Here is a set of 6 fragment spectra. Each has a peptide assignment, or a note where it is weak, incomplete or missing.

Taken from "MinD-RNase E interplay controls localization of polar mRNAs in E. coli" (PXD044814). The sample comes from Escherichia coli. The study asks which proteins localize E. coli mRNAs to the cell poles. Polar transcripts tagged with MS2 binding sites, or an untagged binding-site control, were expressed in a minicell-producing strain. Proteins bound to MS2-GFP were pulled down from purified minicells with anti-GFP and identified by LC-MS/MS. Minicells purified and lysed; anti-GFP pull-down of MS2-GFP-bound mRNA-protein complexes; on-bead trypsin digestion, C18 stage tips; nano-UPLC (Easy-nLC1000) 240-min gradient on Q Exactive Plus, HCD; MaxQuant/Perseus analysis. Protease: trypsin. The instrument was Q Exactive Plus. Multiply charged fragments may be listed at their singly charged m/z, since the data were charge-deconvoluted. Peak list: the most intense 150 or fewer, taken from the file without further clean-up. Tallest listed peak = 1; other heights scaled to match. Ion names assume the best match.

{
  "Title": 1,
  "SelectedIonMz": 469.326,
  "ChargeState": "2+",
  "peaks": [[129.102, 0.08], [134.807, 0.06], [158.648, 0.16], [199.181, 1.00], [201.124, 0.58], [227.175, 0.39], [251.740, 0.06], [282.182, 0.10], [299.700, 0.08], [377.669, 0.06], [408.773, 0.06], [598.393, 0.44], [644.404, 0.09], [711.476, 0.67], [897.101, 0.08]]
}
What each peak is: [(129.102, "y1-18"), (199.181, "a2"), (227.175, "b2"), (282.182, "internal PLA"), (299.700, "y6^2"), (598.393, "y6"), (711.476, "y7")]
Hits:
#1 LILPLAIGK - 0.65
Neutral mass: 936.637 Da

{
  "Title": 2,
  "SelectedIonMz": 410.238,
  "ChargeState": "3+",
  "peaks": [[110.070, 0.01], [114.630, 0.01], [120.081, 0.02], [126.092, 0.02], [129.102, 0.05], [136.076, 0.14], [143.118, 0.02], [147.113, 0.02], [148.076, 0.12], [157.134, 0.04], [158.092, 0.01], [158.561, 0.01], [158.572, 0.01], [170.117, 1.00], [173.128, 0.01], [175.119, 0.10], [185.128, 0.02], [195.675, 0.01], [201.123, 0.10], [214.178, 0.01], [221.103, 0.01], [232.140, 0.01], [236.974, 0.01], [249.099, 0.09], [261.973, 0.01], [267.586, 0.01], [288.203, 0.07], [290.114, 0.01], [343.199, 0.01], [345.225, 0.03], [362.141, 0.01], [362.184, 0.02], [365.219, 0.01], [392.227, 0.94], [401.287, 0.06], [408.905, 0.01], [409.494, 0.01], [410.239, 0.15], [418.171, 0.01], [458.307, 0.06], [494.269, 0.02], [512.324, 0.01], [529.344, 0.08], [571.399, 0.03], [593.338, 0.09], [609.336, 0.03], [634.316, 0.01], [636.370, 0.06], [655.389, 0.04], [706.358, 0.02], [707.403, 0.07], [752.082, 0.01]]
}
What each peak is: none made
Hits: unassigned
Neutral mass: 1227.692 Da

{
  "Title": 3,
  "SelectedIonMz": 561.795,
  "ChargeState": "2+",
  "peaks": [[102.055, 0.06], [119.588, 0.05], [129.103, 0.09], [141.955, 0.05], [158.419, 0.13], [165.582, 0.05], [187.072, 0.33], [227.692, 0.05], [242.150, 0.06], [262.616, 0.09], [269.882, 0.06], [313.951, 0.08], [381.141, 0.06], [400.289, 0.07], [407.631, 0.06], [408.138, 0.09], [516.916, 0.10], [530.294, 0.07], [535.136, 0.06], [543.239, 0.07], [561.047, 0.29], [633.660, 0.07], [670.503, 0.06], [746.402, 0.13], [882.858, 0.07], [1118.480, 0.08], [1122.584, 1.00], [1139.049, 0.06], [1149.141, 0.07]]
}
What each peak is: none made
Hits: no confident match
Neutral mass: 1121.575 Da

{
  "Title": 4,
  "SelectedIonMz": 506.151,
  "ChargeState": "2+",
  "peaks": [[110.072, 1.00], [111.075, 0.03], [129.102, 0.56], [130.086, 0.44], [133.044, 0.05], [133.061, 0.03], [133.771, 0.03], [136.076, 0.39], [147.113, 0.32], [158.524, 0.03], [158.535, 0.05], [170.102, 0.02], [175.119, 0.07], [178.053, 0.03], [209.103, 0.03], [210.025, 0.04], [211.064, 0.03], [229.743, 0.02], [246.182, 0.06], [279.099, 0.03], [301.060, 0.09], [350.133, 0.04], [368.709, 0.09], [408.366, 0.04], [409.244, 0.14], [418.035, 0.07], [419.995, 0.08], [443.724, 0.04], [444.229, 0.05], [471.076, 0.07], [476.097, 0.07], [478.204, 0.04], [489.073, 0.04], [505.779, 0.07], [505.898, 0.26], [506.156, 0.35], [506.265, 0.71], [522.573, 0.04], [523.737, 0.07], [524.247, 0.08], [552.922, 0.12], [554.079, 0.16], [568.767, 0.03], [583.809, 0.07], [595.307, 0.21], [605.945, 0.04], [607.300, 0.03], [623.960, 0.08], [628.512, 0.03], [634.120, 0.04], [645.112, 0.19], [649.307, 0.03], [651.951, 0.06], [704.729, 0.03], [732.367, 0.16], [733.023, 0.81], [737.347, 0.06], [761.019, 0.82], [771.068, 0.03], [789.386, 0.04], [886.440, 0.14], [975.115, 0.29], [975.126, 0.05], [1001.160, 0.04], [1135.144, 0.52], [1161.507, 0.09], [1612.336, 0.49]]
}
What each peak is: none made
Hits: unidentified
Neutral mass: 1010.287 Da

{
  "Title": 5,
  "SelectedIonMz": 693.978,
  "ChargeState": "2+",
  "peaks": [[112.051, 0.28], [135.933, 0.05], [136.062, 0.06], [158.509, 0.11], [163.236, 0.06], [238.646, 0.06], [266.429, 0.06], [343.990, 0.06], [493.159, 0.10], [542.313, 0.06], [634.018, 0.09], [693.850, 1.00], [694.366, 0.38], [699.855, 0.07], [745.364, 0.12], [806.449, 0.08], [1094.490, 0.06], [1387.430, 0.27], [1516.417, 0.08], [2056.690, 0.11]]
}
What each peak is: none made
Hits: unassigned
Neutral mass: 1385.941 Da

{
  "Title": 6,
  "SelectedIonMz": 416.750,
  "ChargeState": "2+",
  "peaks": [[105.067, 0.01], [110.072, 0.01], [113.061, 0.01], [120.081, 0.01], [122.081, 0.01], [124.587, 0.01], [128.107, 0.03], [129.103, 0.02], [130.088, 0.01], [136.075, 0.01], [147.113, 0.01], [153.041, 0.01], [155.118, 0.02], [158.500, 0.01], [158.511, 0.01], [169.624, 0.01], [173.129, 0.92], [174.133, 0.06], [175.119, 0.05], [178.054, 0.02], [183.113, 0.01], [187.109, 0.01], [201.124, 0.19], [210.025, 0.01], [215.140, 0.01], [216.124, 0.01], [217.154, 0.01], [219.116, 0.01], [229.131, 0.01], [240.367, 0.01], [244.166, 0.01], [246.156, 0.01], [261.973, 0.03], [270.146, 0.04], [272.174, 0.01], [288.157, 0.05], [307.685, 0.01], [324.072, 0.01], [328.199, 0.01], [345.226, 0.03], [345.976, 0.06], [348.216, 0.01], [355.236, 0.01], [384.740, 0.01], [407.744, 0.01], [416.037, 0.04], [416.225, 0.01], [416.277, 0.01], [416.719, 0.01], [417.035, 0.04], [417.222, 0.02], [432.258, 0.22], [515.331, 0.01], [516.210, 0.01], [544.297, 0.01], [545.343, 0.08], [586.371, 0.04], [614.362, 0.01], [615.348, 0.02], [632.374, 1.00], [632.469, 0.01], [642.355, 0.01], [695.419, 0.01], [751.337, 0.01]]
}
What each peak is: [(173.129, "a2"), (174.133, "a2 13C"), (175.119, "y1"), (183.113, "b2-18"), (187.109, "internal SV"), (201.124, "b2"), (229.131, "y2-17"), (246.156, "y2"), (270.146, "b3-18"), (288.157, "b3"), (307.685, "y6-18^2"), (328.199, "y3-17"), (345.226, "y3"), (407.744, "p-18^2"), (432.258, "y4"), (545.343, "y5"), (614.362, "y6-18"), (615.348, "y6-17"), (632.374, "y6")]
Hits:
#1 SISISVAR - 0.90
Elemental formula: C35H65N11O12
Matched intensity: 84%
Bonds covered: 6 of 7
Species: Homo sapiens
Neutral mass: 831.485 Da
Order taken from the database: S1-I2